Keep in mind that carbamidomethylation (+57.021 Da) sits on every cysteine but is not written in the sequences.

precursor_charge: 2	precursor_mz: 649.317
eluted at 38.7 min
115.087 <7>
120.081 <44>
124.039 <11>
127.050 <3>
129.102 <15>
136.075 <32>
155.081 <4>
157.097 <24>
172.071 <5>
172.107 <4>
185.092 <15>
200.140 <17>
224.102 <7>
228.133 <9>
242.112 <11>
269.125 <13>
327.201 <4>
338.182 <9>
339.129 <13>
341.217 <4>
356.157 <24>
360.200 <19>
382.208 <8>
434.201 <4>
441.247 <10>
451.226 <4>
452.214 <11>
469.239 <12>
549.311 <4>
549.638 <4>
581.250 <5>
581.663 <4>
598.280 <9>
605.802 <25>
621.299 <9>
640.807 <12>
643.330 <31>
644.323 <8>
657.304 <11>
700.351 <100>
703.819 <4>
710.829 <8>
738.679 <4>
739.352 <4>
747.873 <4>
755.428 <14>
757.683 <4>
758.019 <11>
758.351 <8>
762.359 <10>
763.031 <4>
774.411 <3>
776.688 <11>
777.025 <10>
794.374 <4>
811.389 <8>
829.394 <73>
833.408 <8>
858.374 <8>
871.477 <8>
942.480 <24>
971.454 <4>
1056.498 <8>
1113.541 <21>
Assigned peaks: y4 at 360.200 | y6 +PW at 643.330 | y7 +G at 700.351 | y8 +E at 829.394 | y9 +L at 942.480 | y11 +GN at 1113.541 | y12++ +P at 605.802 | b2 +SP at 185.092 | b3 +G at 242.112 | b4 +N at 356.157 | b5 +L at 469.239 | b6 +E at 598.280 | y1-NH3 at 172.107 | y8-H2O at 811.389 | b3-H2O at 224.102 | b4-NH3 at 339.129 | b5-H2O at 451.226 | b5-NH3 at 452.214 | b6-NH3 at 581.250 | a2 at 157.097 | a5 at 441.247 | precursor-NH3++ at 640.807 | internal-PG at 155.081 | internal-GN at 172.071 | internal-NL-CO at 200.140 | internal-NL at 228.133 | internal-PGN at 269.125 | internal-PGNL at 382.208
Peptide call: SPGNLEGPWGGGR[Methyl]
Estimated confidence: confident
Close rivals: nothing close
Chemical formula: C56H84N18O18; Matched intensity: 62%; Backbone bonds with an ion: 8 of 12; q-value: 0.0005; Source protein: Putative GTP-binding protein 6 (GTPBP6, O43824); Taxon: Homo sapiens; Neutral mass: 1296.619 Da; Order not shown by the fragments: P8-W9, G10-R13

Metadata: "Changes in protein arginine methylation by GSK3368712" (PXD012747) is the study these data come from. Sampled organism(s): Homo sapiens. Proteolysis was carried out with trypsin. Dissociation method: HCD.